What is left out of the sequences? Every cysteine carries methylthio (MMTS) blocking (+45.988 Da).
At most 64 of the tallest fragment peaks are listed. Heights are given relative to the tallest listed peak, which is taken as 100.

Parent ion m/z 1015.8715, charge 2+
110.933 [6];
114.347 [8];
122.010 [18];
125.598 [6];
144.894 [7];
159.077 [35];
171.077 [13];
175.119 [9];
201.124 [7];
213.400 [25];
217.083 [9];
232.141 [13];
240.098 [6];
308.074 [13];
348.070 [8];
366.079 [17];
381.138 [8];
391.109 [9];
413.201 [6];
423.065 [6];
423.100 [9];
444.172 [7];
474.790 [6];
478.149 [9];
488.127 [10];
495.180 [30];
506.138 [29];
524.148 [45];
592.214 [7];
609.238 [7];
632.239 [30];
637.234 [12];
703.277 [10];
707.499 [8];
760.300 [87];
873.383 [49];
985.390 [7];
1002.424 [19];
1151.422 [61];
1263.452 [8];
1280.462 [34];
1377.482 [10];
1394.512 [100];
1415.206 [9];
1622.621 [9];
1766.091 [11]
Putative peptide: TGCTDINECEIGAHNCGR
Assignment confidence: confident, 99%
Alternative assignments: -
PTMs: only the fixed ones; Chemical formula: C75H123N25O29S6; Calculated monoisotopic mass: 2029.7243 Da; Mass error: +2.1 ppm; Share of listed intensity explained: 79%; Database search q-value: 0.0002; Source protein: Fibrillin-1 (Fbn1, Q61554); Organism: Mus musculus; Observed mass: 2029.728 Da
Fragment annotation:
| m/z | ion |
|---|---|
| 175.119 | y_1 |
| 232.141 | y_2 |
| 381.138 | y_3 |
| 495.180 | y_4 |
| 632.239 | y_5 |
| 703.277 | y_6 |
| 760.300 | y_7 |
| 873.383 | y_8 |
| 1002.424 | y_9 |
| 1151.422 | y_10 |
| 1280.462 | y_11 |
| 1394.512 | y_12 |
| 1622.621 | y_14 |
| 159.077 | b_2 |
| 308.074 | b_3 |
| 524.148 | b_5 |
| 637.234 | b_6 |
| 478.149 | y_4-NH3 |
| 985.390 | y_9-NH3 |
| 1377.482 | y_12-NH3 |
| 391.109 | b_4-H2O |
| 506.138 | b_5-H2O |
| 609.238 | a_6 |
| 217.083 | TD internal |
| 348.070 | CTD-H2O internal |
| 366.079 | CTD internal |
| 423.100 | GCTD internal |

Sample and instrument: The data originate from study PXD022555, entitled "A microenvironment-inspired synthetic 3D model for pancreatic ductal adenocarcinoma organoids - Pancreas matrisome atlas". The sample material stems from Mus musculus. Recorded for this sample: strain: C57BL/6; material: pancreas; health: normal; extract: extracellular matrix proteins. Protease for the digest: trypsin. Instrument of acquisition: Q Exactive HF-X.